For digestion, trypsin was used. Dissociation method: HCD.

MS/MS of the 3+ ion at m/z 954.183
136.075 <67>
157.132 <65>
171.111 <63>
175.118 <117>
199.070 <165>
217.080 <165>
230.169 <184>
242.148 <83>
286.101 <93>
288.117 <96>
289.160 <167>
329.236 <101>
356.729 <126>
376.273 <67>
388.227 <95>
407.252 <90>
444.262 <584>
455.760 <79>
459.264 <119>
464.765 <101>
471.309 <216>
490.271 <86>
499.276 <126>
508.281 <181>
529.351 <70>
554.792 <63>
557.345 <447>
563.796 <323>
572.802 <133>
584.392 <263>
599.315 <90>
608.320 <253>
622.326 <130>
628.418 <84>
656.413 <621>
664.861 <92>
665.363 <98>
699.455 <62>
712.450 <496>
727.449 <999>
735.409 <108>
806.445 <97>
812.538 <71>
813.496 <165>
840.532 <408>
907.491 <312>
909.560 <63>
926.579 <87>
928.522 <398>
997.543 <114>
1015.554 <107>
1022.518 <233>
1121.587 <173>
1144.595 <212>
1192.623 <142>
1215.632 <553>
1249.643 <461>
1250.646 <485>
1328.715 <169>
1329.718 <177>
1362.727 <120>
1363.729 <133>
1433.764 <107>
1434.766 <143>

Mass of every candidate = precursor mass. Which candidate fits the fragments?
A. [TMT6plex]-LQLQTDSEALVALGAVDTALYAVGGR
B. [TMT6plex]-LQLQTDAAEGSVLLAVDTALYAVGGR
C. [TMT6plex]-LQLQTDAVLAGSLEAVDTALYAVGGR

Answer: A, [TMT6plex]-LQLQTDSEALVALGAVDTALYAVGGR. b and y ion matches: 23 for A, 16 for B and 17 for C.

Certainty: 99%
Annotation:
y1 175.118
y3 289.160
y4 388.227
y5 459.264
y6 622.326
y7 735.409
y8 806.445
y9 907.491
y10 1022.518
y11 1121.587
y12 1192.623
y13 1249.643
y14 1362.727
y15 1433.764
b2 471.309
b3 584.392
b4 712.450
b5 813.496
b6 928.522
b7 1015.554
b8 1144.595
b9 1215.632
b10 1328.715
y25-H2O^2+ 1250.646
b7-H2O 997.543
internal-VA 171.111
internal-TD-H2O 199.070
internal-TD 217.080
internal-QL 242.148
internal-SEA 288.117
Y immonium 136.075
intact tag 230.169
b10 isotope 1329.718
y14 isotope 1363.729
y15 isotope 1434.766